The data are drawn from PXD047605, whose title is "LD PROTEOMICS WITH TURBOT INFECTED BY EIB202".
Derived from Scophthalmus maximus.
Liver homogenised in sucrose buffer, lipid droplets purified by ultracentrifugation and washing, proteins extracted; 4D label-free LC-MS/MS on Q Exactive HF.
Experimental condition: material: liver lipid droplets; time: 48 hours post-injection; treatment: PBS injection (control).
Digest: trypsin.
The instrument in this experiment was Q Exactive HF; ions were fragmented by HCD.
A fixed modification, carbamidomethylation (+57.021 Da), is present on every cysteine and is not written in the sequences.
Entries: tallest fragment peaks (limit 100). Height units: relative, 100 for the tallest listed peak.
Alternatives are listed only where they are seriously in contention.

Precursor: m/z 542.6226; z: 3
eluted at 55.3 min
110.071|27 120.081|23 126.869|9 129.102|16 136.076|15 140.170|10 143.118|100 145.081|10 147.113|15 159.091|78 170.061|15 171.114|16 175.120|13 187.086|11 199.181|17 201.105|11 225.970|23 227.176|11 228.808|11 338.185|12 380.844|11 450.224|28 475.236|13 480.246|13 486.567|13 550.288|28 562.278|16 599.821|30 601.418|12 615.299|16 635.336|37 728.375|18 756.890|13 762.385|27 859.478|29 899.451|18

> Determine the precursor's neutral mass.
1624.846 Da. Working: subtract the proton mass 1.00728 from the m/z, then multiply by 3.

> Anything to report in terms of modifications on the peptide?
No, there is none to report.

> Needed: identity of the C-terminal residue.
R, arginine.

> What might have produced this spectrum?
{"GLWAVSLHTVSGWGR": "99%"}

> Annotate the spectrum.
y1 = 175.120, y4 = 475.236, y5 = 562.278, y7 = 762.385, y8 = 899.451, y8++ = 450.224, y10++ = 550.288, y11++ = 599.821, y12++ = 635.336, y13++ = 728.375, b2 = 171.114, a2 = 143.118, int(SLH) = 338.185, imm(H) = 110.071, imm(W) = 159.091

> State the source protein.
Coagulation factor VII (F7, A0A2U9AV91), residues 314 to 328.

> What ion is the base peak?
The ion a2 accounts for m/z 143.118: the first 2 residues (GL), charge 1+, minus CO.